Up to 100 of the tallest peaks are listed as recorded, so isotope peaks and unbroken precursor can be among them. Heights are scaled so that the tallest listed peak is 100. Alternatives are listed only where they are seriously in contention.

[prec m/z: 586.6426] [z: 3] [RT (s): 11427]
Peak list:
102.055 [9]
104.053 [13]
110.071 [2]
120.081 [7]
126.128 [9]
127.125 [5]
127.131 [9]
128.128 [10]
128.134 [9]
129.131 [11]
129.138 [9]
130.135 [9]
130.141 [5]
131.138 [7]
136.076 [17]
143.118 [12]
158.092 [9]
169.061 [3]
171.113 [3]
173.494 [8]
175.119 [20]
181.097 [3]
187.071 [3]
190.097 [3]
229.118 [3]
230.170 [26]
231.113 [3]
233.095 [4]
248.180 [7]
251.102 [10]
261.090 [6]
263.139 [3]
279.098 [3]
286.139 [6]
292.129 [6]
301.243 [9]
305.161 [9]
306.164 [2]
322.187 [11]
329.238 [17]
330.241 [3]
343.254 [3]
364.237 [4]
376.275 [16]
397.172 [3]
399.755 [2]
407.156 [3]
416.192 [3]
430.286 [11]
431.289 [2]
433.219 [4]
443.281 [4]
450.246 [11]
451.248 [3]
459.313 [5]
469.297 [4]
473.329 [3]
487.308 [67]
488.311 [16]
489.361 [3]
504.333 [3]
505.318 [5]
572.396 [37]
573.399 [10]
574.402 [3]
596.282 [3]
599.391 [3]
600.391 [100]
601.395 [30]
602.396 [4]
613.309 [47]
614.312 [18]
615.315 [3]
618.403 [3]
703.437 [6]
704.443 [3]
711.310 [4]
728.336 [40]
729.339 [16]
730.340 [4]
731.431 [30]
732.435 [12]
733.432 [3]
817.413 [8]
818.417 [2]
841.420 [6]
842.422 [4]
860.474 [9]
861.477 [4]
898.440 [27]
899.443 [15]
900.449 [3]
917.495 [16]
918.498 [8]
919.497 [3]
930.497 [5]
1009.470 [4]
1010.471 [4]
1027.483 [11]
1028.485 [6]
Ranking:
* [TMT6plex]-VTGLMEGLDYQFR [near certain, 99%]
Modifications: a TMT 6/10/11-plex tag on the N-terminus | Theoretical neutral mass: 1756.9021 Da | Precursor mass error: +2.2 ppm | Share of listed intensity explained: 90% | Bond coverage: 12 of 12 | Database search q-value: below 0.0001 | Neutral mass: 1756.906 Da | Residues whose order the peaks leave open: none
Fragment assignments:
ion	m/z
y1	175.119
y2	322.187
y3	450.246
y4	613.309
y5	728.336
y6	841.420
y7	898.440
y8	1027.483
b1	329.238
b2	430.286
b3	487.308
b4	600.391
b5	731.431
b6	860.474
b7	917.495
y1-NH3	158.092
y2-NH3	305.161
y3-NH3	433.219
y4-NH3	596.282
y5-NH3	711.310
y8-H2O	1009.470
b3-H2O	469.297
a1	301.243
a3	459.313
a4	572.396
a5	703.437
internal-GL-CO	143.118
internal-EG-H2O	169.061
internal-GL	171.113
internal-EG	187.071
internal-LD	229.118
internal-ME-CO	233.095
internal-DY-CO	251.102
internal-ME	261.090
internal-DY	279.098
internal-GLD	286.139
internal-YQ	292.129
internal-DYQ	407.156
immonium E	102.055
immonium M	104.053
immonium F	120.081
immonium Y	136.076
tag ion	230.170
reporter	126.128
reporter	127.125
reporter	127.131
reporter	128.128
reporter	128.134
reporter	129.131
reporter	129.138
reporter	130.135
reporter	130.141
reporter	131.138
y2-NH3 13C	306.164
b1 13C	330.241
b2 13C	431.289
y3 13C	451.248
b3 13C	488.311
a4 13C	573.399
a4 13C2	574.402
b4 13C	601.395
b4 13C2	602.396
y4 13C	614.312
y4 13C2	615.315
a5 13C	704.443
y5 13C	729.339
y5 13C2	730.340
b5 13C	732.435
b5 13C2	733.432
y6 13C	842.422
b6 13C	861.477
y7 13C	899.443
y7 13C2	900.449
b7 13C	918.498
b7 13C2	919.497
y8-H2O 13C	1010.471
y8 13C	1028.485

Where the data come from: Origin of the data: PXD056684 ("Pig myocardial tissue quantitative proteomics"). Source organism: Sus scrofa domesticus. The proteins underwent trypsin digestion. Acquisition: HCD on Orbitrap Fusion.